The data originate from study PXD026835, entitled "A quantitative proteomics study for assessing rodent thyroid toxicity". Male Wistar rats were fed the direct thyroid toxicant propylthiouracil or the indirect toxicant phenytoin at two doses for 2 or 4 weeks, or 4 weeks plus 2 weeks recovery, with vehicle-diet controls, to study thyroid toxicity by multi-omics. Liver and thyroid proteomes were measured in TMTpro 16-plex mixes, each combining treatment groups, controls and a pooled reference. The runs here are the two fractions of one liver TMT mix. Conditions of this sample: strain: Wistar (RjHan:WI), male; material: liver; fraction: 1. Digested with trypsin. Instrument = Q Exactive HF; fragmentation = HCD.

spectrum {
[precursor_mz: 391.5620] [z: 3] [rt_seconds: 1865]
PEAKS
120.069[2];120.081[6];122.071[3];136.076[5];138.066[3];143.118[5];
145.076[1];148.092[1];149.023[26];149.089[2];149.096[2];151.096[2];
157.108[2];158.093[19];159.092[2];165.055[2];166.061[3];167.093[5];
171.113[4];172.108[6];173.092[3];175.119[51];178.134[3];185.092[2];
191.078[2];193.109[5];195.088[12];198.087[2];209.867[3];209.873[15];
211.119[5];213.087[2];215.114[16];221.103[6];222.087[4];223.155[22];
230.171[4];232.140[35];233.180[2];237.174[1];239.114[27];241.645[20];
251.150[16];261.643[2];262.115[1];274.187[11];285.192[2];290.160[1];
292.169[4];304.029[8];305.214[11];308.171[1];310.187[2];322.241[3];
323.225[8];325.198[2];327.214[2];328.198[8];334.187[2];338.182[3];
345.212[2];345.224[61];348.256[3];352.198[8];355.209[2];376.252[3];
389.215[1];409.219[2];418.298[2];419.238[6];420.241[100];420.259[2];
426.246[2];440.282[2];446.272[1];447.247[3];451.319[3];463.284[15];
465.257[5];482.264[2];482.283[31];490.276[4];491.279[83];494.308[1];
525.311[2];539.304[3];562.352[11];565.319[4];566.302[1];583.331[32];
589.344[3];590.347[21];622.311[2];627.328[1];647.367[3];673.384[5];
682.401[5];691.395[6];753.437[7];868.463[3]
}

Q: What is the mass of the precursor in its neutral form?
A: 1171.664 Da, obtained as 3 × (m/z − 1.00728).

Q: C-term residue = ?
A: The residue is arginine (R).

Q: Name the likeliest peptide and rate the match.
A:
1) (tmtpro)-DAVTHIGR [99%]

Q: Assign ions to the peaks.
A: 143.118 internal-AV-CO; 157.108 y1-H2O; 158.093 y1-NH3; 171.113 internal-AV; 175.119 y1; 211.119 internal-TH-CO; 215.114 y2-NH3; 221.103 internal-TH-H2O; 223.155 internal-HI-CO; 232.140 y2; 239.114 internal-TH; 241.645 y4++; 251.150 internal-HI; 292.169 y5++; 305.214 whole tag; 308.171 internal-HIG; 327.214 y3-H2O; 328.198 y3-NH3; 334.187 internal-THI-H2O; 338.182 internal-VTH; 345.224 y3; 352.198 internal-THI; 409.219 internal-AVTH; 420.241 b1; 463.284 a2; 465.257 y4-NH3; 482.283 y4; 491.279 b2; 562.352 a3; 565.319 y5-H2O; 566.302 y5-NH3; 583.331 y5; 590.347 b3; 673.384 b4-H2O; 682.401 y6; 691.395 b4; 753.437 y7

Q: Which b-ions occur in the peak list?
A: b1, b2, b3 and b4.

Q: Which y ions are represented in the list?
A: y1, y2, y3, y4, y5, y6 and y7.

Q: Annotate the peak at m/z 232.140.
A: What appears at m/z 232.140 is y2, namely the last 2 residues (GR), charge 1+.